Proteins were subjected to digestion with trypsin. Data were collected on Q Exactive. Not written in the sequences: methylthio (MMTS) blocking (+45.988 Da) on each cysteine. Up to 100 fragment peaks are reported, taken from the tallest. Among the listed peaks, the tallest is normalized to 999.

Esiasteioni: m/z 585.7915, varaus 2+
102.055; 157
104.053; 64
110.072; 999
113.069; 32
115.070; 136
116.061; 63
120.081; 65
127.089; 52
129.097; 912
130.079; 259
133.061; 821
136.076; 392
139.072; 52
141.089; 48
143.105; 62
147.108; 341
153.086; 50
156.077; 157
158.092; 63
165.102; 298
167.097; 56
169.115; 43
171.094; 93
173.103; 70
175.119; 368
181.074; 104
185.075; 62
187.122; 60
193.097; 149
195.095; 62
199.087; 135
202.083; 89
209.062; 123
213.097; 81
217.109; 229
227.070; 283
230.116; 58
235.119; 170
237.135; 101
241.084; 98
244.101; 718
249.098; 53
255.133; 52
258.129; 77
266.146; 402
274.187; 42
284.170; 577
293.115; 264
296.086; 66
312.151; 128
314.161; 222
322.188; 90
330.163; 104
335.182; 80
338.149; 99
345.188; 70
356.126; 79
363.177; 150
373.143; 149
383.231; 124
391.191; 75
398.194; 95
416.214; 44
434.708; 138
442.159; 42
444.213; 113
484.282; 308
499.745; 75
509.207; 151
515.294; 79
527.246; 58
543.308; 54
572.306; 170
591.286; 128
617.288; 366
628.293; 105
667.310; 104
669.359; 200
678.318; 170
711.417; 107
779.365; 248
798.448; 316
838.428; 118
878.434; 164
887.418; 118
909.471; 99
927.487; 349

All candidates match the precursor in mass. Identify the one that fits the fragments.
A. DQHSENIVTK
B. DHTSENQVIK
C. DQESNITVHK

Which one? C, DQESNITVHK.

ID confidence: fairly high, 95%
Fragment assignments: Imm-E (102.06) | Imm-H (110.07) | b_2-NH3 (227.07) | y_2 (284.17) | b_3 (373.14) | SNIT internal (416.21) | b_4-H2O (442.16) | ESNI internal (444.21) | y_4 (484.28) | y_6 (711.42) | y_7 (798.45) | b_8 (887.42) | y_8-H2O (909.47) | y_8 (927.49)